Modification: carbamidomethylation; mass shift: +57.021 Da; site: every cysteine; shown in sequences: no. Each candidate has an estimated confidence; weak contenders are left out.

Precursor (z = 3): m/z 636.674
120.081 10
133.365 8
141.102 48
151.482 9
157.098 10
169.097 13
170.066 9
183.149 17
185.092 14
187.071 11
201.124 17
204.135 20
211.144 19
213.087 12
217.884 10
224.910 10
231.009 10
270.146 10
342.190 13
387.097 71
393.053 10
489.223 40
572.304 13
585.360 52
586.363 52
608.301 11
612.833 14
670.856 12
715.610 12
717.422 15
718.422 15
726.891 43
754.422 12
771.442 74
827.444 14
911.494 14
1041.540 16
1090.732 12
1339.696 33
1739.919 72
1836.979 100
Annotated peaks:
a2	141.10
b2	169.10
y2	204.14
y12^2	612.83
y7	717.42
y14^2	726.89
y9	911.49
y13	1339.70
y17	1739.92
y18	1836.98
Best match: APSSLLDALEGHLASLEGK, very likely
Modified residues: none; Intensity explained: 38%; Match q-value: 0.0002; Precursor neutral mass: 1907.000 Da; Residues the ladder does not order: S3-L5, A8-E10, G11-H12, L13-E17, G18-K19

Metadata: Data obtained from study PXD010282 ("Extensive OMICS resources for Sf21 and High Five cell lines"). Species listed for the study: Spodoptera frugiperda and Trichoplusia ni. Sample conditions: strain: High Five; material: cells; extract: tryptic peptides, high pH reversed-phase prefractionated; method: MaxQuant Andromeda peak list, HCD FTMS. Digestion of the proteins employed trypsin. Charge deconvolution was applied to those fragments whose charge was readable.